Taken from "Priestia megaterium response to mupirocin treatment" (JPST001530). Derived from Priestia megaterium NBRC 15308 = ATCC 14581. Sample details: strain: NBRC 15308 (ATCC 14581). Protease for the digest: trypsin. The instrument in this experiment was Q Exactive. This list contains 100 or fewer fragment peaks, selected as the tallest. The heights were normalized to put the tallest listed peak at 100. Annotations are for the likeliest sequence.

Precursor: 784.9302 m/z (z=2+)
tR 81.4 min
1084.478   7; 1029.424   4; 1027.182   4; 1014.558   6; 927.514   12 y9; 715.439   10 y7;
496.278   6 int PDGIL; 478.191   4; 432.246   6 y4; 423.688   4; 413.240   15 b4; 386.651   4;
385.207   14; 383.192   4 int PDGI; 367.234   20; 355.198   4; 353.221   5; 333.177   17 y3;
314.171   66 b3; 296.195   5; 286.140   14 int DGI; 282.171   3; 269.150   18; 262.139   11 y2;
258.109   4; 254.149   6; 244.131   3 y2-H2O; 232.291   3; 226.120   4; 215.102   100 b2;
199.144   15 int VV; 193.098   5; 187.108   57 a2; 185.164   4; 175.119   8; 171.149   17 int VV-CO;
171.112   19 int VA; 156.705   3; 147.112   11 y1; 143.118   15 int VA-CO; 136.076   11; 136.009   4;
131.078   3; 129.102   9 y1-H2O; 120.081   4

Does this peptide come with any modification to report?
The answer is no.

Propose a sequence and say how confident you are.
1) DVVVAASPDGILVADK: very high, 99%